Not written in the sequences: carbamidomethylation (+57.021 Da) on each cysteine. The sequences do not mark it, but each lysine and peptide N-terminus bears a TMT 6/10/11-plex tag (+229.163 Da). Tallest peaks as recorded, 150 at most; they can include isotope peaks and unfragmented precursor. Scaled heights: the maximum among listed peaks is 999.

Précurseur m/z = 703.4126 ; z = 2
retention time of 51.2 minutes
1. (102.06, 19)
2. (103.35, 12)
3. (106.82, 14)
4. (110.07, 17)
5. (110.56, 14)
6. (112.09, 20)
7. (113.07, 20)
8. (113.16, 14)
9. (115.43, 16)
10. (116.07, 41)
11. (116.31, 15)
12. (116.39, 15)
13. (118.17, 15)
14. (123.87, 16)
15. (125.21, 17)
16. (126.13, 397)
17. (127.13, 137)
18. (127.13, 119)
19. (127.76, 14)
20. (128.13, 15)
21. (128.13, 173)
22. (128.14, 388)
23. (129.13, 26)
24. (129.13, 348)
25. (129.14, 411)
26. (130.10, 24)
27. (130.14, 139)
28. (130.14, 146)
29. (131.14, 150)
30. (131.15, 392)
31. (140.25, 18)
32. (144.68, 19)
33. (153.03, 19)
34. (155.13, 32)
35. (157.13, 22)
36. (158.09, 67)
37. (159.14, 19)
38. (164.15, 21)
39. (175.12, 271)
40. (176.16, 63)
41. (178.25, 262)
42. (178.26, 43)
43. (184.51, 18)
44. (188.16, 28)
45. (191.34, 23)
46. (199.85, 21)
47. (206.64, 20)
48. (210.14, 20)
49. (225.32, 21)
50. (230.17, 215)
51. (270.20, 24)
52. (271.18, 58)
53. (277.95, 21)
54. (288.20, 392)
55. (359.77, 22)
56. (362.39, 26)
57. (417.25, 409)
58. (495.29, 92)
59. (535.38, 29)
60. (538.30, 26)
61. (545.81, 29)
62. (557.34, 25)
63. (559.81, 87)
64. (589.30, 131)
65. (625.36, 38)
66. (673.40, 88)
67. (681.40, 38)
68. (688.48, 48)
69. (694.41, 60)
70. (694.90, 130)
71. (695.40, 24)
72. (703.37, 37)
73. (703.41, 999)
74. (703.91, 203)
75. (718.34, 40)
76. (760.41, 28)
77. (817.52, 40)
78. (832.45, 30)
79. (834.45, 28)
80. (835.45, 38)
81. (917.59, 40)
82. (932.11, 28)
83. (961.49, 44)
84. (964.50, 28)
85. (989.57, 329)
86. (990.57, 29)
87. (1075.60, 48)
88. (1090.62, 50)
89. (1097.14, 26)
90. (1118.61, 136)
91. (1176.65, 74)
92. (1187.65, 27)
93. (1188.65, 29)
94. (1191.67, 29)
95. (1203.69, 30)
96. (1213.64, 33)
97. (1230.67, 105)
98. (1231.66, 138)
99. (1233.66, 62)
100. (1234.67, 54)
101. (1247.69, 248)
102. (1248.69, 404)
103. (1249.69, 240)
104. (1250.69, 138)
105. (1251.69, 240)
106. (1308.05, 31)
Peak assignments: y1+ +R at 175.12, y2+ +L at 288.20, y3+ +E at 417.25, y5+ +GD at 589.30, y6+ +E at 718.34, y7+ +K at 1075.60, y7++ at 538.30, b2+ +TK at 688.48, b3+ +E at 817.52, b5+ +GD at 989.57, b5++ at 495.29, b6+ +E at 1118.61, b6++ at 559.81, y1-NH3+ at 158.09, y2-H2O+ at 270.20, y2-NH3+ at 271.18, a6+ at 1090.62, p-H2O++ at 694.41, p-NH3++ at 694.90, p++ at 703.41, imm E at 102.06, imm R-NH3 at 112.09, intact tag at 230.17, reporter ion at 126.13, reporter ion at 127.13, reporter ion at 127.13, reporter ion at 128.13, reporter ion at 128.13, reporter ion at 128.14, reporter ion at 129.13, reporter ion at 129.13, reporter ion at 129.14, reporter ion at 130.14, reporter ion at 130.14, reporter ion at 131.14, reporter ion at 131.15, p-NH3++ iso1 at 695.40, p++ iso1 at 703.91, b5+ iso1 at 990.57
Putative IDs: {"TKEGDELR": 0.98}
Matched intensity: 66% | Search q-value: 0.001 | From protein: Citryl-CoA lyase (Dhaf_4207, B8FTX2) | Species: Desulfitobacterium hafniense | Residues whose order the peaks leave open: G4-D5

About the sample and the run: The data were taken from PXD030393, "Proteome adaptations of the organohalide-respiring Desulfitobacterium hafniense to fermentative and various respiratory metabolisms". Source species: Desulfitobacterium hafniense DCB-2. Conditions of this sample: strain: DCB-2; material: cells; extract: OFF-Gel peptide fraction; fraction: 02. Enzymatic digestion was performed using trypsin. Instrument: Orbitrap Fusion Lumos, HCD.